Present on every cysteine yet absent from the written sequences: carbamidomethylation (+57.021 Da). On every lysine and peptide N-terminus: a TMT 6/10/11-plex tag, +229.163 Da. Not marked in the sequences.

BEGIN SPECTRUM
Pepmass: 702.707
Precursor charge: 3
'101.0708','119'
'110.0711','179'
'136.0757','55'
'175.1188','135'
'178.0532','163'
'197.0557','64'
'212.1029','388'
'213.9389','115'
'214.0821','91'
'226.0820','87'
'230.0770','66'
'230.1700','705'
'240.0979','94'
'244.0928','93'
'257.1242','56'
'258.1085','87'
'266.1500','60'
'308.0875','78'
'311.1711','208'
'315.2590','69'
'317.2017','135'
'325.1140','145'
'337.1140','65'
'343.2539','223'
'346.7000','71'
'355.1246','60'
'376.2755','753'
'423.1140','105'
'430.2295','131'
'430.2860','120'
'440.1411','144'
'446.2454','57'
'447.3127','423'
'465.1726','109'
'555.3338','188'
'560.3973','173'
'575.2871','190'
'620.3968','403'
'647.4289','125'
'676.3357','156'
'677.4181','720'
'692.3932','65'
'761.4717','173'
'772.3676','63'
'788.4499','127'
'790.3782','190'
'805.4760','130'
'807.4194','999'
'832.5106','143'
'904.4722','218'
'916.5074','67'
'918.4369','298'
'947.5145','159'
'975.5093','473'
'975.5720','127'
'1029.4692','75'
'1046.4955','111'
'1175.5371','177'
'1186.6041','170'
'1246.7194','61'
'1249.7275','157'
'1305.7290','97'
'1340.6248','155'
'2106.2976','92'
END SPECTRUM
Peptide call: SEETNQQEVANSLAK
Estimated confidence: near certain, 99%
Other contenders: none
Molecular formula: C82[13C]8H150N22[15N]2O33; Explained intensity: 36%; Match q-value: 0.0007; Protein match: DnaJ homolog subfamily C member 13 (DNAJC13, O75165); Protein's organism: Homo sapiens; Precursor neutral mass: 2105.099 Da; Stretches of unproven order: none
Fragment matches:
101.0708,imm(Q)
230.1700,cleaved tag
317.2017,b1+
376.2755,y1+
430.2860,y2-NH3+
446.2454,b2+
447.3127,y2+
560.3973,y3+
575.2871,b3+
647.4289,y4+
676.3357,b4+
761.4717,y5+
772.3676,b5-H2O+
790.3782,b5+
832.5106,y6+
918.4369,b6+
1029.4692,b7-NH3+
1046.4955,b7+
1175.5371,b8+

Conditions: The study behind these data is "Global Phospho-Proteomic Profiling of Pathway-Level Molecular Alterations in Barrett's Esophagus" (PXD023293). The sample under study is from Homo sapiens. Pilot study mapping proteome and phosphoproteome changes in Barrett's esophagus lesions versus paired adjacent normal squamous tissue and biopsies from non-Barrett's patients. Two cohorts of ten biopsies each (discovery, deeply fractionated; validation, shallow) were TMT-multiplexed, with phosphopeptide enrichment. Conditions of this sample: material: esophageal biopsy; multiplexed: Barrett's esophagus, paired adjacent normal and non-Barrett's control biopsies. The proteins underwent trypsin digestion. Spectra were acquired on Q Exactive HF-X. Peaks come from MaxQuant's processed lists, in which most multiply charged fragments are given as 1+.